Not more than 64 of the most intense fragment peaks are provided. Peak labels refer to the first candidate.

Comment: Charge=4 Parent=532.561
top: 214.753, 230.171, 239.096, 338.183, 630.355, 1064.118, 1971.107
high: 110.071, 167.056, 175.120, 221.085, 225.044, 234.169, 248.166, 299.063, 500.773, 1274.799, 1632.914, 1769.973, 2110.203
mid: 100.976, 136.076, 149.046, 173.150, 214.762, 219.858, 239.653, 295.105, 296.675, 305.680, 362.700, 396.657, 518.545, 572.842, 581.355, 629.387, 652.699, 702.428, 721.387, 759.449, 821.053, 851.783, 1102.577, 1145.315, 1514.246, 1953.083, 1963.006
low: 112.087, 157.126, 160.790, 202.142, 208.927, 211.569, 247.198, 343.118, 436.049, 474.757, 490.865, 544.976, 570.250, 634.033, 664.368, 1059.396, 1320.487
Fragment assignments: 1274.80 is y8, 702.43 is y9²⁺, 759.45 is y10²⁺, 1632.91 is y11, 544.98 is y11³⁺, 1769.97 is y12, 248.17 is b2²⁺, 305.68 is b3²⁺, 362.70 is b4²⁺, 629.39 is y8-NH3²⁺, 239.65 is b2-NH3²⁺, 296.68 is b3-H2O²⁺, 1064.12 is precursor²⁺, 110.07 is H immonium, 112.09 is R-NH3 immonium, 230.17 is cleaved tag
Rank 1: [TMT6plex]-KHDNEGSGSK[TMT6plex]RPK[TMT6plex] (prob. 0.40); K[TMT6plex]HDNEGSGSK[TMT6plex]RPK[TMT6plex] (prob. 0.05); something unlisted (prob. 0.55)
The peaks do not settle the modification site.
Precursor neutral mass: 2126.215 Da

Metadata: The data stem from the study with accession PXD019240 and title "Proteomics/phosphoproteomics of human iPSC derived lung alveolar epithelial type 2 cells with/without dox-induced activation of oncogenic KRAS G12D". Material from Homo sapiens was analysed. Experimental condition: strain: iPSC line with NKX2-1 GFP and SFTPC tdTomato reporters; material: iPSC-derived alveolar epithelial type 2 cells; genotype: doxycycline-inducible KRAS G12D in AAVS1; extract: whole proteome; tmt mix: doxycycline vs vehicle. enzyme=trypsin. Data were collected on Q Exactive HF-X. The peak lists were processed by MaxQuant, which moves fragments of known charge to their 1+ m/z.